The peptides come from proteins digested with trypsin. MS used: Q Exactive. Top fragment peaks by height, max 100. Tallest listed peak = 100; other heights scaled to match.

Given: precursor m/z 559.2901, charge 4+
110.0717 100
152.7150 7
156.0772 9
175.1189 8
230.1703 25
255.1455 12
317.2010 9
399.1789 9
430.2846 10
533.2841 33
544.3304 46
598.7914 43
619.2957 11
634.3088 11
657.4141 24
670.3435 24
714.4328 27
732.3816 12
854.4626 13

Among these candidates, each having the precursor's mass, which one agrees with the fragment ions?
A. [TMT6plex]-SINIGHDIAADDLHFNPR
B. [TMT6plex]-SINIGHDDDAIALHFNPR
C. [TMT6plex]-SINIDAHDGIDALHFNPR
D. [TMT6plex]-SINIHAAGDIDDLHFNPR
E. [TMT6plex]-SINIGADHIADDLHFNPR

B fits best.

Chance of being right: 99%
What each peak is: immonium H at 110.0717, y1 at 175.1189, whole tag at 230.1703, y2-17 at 255.1455, b1 at 317.2010, HFN internal at 399.1789, b2 at 430.2846, y4 at 533.2841, b3 at 544.3304, b9^2+ at 598.7914, b10^2+ at 634.3088, b4 at 657.4141, y5 at 670.3435, b5 at 714.4328, y7 at 854.4626